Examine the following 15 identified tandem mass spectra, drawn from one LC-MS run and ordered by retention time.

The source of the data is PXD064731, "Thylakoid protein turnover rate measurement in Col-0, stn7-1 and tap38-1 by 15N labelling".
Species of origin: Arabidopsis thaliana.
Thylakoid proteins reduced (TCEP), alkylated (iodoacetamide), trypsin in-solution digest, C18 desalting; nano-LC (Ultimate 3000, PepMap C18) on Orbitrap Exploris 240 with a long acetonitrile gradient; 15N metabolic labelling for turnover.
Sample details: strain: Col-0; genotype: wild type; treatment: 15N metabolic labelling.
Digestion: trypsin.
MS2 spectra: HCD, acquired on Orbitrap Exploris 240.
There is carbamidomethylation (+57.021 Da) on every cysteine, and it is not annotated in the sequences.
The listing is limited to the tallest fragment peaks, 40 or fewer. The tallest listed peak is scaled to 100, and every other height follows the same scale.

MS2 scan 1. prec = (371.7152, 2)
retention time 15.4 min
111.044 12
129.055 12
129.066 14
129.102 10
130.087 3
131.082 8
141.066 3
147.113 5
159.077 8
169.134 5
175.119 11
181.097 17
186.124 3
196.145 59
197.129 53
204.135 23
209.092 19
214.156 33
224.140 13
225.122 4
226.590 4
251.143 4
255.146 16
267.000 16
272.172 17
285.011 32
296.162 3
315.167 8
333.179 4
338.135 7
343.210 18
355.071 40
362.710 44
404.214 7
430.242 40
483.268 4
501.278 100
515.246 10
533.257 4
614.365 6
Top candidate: QIASAPR, 0.99
Elemental formula: C31H55N11O10
Annotation:
501.278  y5
362.710  precursor-18(2+)
430.242  y4
214.156  a2
343.210  y3
272.172  y2
255.146  y2-17
224.140  b2-18
175.119  y1
159.077  int. AS
131.082  int. AS-28
614.365  y6
251.143  y5(2+)
483.268  y5-18
225.122  b2-17
296.162  b3-17
141.066  int. AS-18

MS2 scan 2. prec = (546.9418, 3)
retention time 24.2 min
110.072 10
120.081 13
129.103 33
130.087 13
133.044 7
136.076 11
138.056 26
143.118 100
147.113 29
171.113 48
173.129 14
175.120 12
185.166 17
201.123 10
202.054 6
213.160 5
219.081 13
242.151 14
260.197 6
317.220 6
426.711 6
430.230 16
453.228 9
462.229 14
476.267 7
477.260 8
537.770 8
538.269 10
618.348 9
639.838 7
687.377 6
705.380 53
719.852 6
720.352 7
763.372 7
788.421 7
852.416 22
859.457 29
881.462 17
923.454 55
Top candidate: LSCGTGGMHHDLLLK, 0.90
Elemental formula: C69H115N21O21S2
Annotation:
129.103  y1-18
147.113  y1
173.129  a2
130.087  y1-17
110.072  Imm-H
201.123  b2
763.372  y14(2+)
639.838  y12(2+)
720.352  y13(2+) 13C
133.044  Imm-C(cam)
719.852  y13(2+)
260.197  y2
Probable second peptide in the scan: AVAM(ox)SATEGLK [z=2] - b2 171.113, b3 242.151, y3 317.220, y6 618.348, y7 705.380, y8 852.416, y9 923.454

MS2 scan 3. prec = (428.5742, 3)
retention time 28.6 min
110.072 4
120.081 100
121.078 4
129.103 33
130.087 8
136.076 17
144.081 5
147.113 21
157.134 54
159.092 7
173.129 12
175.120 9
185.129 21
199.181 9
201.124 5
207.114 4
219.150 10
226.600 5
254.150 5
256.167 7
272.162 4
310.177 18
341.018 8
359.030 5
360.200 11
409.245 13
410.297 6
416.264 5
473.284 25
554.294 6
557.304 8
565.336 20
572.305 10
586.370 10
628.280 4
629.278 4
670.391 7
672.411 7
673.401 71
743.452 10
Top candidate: KLGEGSFGVVYK, 0.90
Elemental formula: C60H94N14O17
Annotation:
120.081  Imm-F
129.103  y1-18
147.113  y1
565.336  y5
310.177  y2
136.076  Imm-Y
409.245  y3
572.305  b6
130.087  y1-17
256.167  int. GVV
554.294  b6-18

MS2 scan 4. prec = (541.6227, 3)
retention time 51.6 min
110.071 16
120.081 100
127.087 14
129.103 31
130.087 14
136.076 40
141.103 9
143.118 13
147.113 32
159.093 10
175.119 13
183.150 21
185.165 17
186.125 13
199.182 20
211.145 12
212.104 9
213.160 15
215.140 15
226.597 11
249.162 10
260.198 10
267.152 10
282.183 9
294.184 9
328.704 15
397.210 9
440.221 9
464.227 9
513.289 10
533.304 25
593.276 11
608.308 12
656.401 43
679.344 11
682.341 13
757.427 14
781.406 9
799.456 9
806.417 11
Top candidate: LIQNVTQFADAQFK, 0.90
Elemental formula: C74H115N19O22
Annotation:
120.081  Imm-F
147.113  y1
129.103  y1-18
199.182  a2
130.087  y1-17
608.308  y5
679.344  y6
294.184  y2

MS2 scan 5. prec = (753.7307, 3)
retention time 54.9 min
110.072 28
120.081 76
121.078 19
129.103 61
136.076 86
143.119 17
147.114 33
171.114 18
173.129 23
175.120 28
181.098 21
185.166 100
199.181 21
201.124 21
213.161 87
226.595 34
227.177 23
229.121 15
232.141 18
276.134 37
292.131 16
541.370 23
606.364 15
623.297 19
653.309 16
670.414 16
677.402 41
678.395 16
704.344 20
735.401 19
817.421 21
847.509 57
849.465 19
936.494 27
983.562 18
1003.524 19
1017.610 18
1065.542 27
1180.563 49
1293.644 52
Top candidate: ISLM(ox)EKPELGAASVLNQWEK, 0.90
Elemental formula: C100H163N25O32S
Annotation:
129.103  y1-18
147.114  y1
173.129  a2
201.124  b2
817.421  y6
704.344  y5
1003.524  y8

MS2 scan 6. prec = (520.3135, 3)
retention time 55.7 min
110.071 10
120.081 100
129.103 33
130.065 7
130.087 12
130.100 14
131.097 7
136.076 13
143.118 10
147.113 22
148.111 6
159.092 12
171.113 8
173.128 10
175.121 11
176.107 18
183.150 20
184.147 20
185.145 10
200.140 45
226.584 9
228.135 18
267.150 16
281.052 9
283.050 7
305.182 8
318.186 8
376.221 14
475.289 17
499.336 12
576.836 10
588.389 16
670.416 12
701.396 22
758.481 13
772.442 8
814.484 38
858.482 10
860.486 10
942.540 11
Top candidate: KVITLDMGLLVAGTK, 0.99
Elemental formula: C70H127N17O20S
Annotation:
129.103  y1-18
147.113  y1
475.289  y5
376.221  y4
758.481  y8
670.416  b6
130.087  y1-17
858.482  b8
305.182  y3

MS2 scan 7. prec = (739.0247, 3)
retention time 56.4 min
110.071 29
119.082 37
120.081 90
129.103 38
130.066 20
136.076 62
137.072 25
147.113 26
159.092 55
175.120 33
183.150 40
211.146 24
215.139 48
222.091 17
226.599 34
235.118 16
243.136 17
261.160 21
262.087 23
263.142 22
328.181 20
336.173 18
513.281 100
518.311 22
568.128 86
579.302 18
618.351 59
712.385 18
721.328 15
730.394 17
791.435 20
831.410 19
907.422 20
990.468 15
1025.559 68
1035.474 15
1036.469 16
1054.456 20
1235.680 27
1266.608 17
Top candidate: TCNDVVFLLVM(ox)GDESDKTR, 0.90
Elemental formula: C92H151N25O34S2
Annotation:
120.081  Imm-F
175.120  y1
262.087  b2
907.422  y8
1054.456  y9
1266.608  y11

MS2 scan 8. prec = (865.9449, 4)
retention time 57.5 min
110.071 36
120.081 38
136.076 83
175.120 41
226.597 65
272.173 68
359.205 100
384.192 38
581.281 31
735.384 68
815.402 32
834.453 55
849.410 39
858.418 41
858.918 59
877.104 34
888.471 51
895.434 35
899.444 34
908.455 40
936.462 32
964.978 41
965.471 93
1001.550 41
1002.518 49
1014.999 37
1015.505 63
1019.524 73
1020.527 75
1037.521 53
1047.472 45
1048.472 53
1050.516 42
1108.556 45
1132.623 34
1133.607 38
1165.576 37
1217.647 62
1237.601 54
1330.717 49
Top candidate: RSAEYMTHAPLGSLNSVGGVATEINAVNYVSPR, 0.90
Elemental formula: C149H238N44O49S
Annotation:
359.205  y3
965.471  b19(2+) 13C
136.076  Imm-Y
1020.527  y9 13C
1019.524  y9
272.173  y2
735.384  y6
858.918  b16(2+) 13C
834.453  y7
1048.472  b9 13C
888.471  y8-17
1047.472  b9
858.418  b16(2+)
175.120  y1
964.978  b19(2+)
849.410  b16-18(2+)
110.071  Imm-H
1132.623  y10
899.444  b17-17(2+)
936.462  b18(2+)

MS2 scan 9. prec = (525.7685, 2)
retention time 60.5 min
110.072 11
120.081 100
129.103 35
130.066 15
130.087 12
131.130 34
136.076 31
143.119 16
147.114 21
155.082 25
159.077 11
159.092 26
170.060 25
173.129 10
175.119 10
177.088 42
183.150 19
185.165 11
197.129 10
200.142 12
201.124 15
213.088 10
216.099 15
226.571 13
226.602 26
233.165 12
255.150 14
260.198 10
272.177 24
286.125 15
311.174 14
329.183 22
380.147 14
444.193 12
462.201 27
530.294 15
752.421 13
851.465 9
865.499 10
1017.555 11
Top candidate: ISQLFPGMTG, 0.90
Elemental formula: C47H75N11O14S
Annotation:
120.081  Imm-F
177.088  y2
462.201  y5
329.183  b3
201.124  b2
286.125  int. PGM
311.174  b3-18
444.193  y5-18
159.077  y2-18
173.129  a2

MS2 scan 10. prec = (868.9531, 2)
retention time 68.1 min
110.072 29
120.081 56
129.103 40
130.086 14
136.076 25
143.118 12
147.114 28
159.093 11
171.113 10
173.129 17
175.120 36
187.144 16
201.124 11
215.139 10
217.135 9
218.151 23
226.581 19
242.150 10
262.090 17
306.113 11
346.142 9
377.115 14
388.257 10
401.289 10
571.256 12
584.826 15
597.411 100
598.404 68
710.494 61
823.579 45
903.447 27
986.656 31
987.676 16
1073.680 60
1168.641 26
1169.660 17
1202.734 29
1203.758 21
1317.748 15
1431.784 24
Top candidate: SAM(ox)NDESYILPVLLR, 0.99
Elemental formula: C76H125N19O25S
Annotation:
597.411  y5
710.494  y6
1073.680  y9
823.579  y7
175.120  y1
986.656  y8
136.076  Imm-Y
1431.784  y12
1317.748  y11
377.115  int. M(ox)ND
306.113  b3
401.289  y3

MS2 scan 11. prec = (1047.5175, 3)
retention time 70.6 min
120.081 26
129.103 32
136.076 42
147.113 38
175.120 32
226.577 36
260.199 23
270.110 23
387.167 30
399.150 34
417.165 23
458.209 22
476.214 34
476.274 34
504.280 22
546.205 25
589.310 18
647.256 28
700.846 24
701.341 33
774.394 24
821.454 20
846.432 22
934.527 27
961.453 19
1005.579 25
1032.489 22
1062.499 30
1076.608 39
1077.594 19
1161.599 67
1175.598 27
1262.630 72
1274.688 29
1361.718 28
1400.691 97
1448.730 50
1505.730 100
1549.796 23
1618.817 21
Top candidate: LHEVAASLIAAYDSGEIPSALEEGQGAWQK, 0.90
Elemental formula: C139H214N36O47
Annotation:
1505.730  y29-17(2+)
1400.691  y13
136.076  Imm-Y
1076.608  b11
147.113  y1
129.103  y1-18
934.527  b9
1005.579  b10
774.394  y7
700.846  y13(2+)
1032.489  y9
821.454  b8
589.310  y5
Probable second peptide in the scan: EFAGAIGWSLTDNEVSELR [z=2] - y1 175.120, b5 476.214, y4 504.280, y7 846.432, y10 1175.598, y11 1262.630, y14 1618.817

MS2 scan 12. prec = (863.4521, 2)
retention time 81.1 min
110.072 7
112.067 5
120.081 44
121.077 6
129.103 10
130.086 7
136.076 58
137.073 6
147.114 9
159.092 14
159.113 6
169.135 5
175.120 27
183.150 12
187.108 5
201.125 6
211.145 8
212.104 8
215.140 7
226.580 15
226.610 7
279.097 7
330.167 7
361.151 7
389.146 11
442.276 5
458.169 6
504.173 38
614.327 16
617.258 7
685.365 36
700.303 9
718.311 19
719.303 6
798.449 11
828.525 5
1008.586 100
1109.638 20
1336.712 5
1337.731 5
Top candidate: (pyro)-QNYDLTPLIAPNLDR, 0.99
Elemental formula: C77H120N20O25
Annotation:
1008.586  y9
136.076  Imm-Y
504.173  b4
685.365  y6
175.120  y1
1109.638  y10
718.311  b6
614.327  y5
183.150  int. PL-28
798.449  y7
389.146  b3
211.145  int. PL
212.104  int. PN
279.097  int. YD
215.140  int. LT
361.151  a3
330.167  int. DLT
617.258  b5

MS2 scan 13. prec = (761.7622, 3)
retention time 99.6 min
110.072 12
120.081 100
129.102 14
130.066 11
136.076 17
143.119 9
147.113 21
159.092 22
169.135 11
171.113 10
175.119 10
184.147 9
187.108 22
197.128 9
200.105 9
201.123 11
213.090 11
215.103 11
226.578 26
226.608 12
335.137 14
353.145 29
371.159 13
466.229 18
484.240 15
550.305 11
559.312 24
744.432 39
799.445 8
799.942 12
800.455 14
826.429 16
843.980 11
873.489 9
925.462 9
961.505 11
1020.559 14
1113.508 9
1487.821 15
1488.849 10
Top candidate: (pyro)-QASTLLAQPVASLFHFSLTLR, 0.90
Elemental formula: C106H167N27O29
Annotation:
120.081  Imm-F
744.432  y13(2+)
353.145  b4-18
466.229  b5-18
484.240  b5
1487.821  y13
1020.559  y8
371.159  b4
799.942  y14-17(2+)
110.072  Imm-H
201.123  int. SL
843.980  y15(2+)
169.135  int. PV-28
171.113  int. VA
175.119  y1
873.489  y7
200.105  int. AQ
197.128  int. PV
143.119  int. VA-28
799.445  y14-18(2+)

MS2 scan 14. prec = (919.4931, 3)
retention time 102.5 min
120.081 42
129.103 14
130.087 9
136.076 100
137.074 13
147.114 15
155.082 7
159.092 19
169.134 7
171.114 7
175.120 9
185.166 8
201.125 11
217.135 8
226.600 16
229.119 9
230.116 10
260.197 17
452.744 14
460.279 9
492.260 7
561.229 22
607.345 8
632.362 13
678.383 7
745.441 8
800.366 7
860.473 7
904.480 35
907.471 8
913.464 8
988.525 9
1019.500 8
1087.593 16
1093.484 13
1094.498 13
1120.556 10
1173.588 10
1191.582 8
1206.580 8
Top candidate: LVEDEVDIPTLAM(ox)QVVQDLPNVFR, 0.90
Elemental formula: C122H198N30O40S
Annotation:
120.081  Imm-F
1087.593  y9
632.362  y5
175.120  y1
988.525  y8
745.441  y6
913.464  b8
185.166  a2
860.473  y7
800.366  b7

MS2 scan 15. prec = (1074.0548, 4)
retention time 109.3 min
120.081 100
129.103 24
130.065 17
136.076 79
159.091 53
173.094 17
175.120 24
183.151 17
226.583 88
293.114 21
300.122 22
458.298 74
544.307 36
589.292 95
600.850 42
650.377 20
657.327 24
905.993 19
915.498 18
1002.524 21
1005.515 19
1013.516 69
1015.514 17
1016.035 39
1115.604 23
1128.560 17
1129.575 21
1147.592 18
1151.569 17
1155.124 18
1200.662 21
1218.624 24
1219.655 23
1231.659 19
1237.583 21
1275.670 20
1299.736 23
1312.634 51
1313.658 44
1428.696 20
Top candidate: LLAVHIMHTALVAGWAGSMALYELAVFDPSDPVLDPMWR, 0.90
Elemental formula: C199H302N48O52S3
Annotation:
120.081  Imm-F
589.292  y4
136.076  Imm-Y
1013.516  y8
159.091  Imm-W
1312.634  y11
600.850  b11(2+)
1016.035  b20(2+)
544.307  b10(2+)
175.120  y1
1218.624  b23(2+)
1299.736  b12
293.114  int. YE
650.377  b12(2+)
905.993  b18-18(2+)
1128.560  y9